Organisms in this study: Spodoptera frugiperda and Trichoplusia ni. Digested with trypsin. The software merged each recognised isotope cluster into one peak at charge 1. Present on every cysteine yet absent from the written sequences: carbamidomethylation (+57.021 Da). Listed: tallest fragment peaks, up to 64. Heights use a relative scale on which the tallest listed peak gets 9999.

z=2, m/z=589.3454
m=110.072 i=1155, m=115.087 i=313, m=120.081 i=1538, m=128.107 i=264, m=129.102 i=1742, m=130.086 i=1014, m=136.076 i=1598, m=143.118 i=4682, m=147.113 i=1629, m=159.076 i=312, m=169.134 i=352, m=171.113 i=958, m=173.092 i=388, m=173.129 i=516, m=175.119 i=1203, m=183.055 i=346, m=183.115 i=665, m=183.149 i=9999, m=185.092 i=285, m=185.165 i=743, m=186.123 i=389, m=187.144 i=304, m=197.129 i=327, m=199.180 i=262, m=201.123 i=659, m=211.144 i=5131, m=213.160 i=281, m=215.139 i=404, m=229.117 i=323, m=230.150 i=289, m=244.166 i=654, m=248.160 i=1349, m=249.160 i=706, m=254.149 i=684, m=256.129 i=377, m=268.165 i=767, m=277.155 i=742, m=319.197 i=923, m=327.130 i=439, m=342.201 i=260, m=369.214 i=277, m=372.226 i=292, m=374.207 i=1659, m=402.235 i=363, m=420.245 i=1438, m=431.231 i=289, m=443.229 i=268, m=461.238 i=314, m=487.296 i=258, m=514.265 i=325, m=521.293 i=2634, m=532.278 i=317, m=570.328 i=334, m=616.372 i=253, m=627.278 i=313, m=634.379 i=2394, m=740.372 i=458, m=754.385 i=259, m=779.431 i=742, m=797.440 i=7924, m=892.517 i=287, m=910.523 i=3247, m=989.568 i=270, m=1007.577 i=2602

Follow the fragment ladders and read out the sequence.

Neutral precursor mass: 1176.676 Da, from m/z 589.3454 at charge 2+.

y series, read from the C-terminus, starting from water plus a proton (19.018):
y1 147.113: +128.095 = K
y2 248.160: +101.047 = T
y3 319.197: +71.037 = A
y4 420.245: +101.048 = T
y5 521.293: +101.048 = T
y6 634.379: +113.086 = L/I
y7 797.440: +163.061 = Y
y8 910.523: +113.083 = L/I
y9 1007.577: +97.054 = P
Final y -> MH+: 170.11 = perhaps A + V, or G + L/I (order unknown)

b ions read from the N-terminal end; the starting point is a proton (1.007):
b2 171.113: +170.106 = perhaps A + V, or G + L/I (order unknown)
b3 268.165: +97.052 = P

From these steps alone: {170.106}PLYLTTATK. L = Leu or Ile.

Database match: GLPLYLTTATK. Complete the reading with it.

170.106: GL, 170.106 by calculation
Whole peptide: calculated 1176.675 Da, measured 1176.676.

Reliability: very high
Marked peaks: 129.102 = y1-H2O | 130.086 = y1-NH3 | 136.076 = imm(Y) | 143.118 = a2 | 147.113 = y1 | 171.113 = b2 | 173.092 = int TA | 183.149 = int LP-CO | 187.144 = int LT-CO | 197.129 = int LT-H2O | 211.144 = int LP | 215.139 = int LT | 230.150 = y2-H2O | 248.160 = y2 | 249.160 = int LY-CO | 268.165 = b3 | 277.155 = int LY | 319.197 = y3 | 374.207 = int PLY | 402.235 = y4-H2O | 420.245 = y4 | 521.293 = y5 | 616.372 = y6-H2O | 634.379 = y6 | 779.431 = y7-H2O | 797.440 = y7 | 892.517 = y8-H2O | 910.523 = y8 | 989.568 = y9-H2O | 1007.577 = y9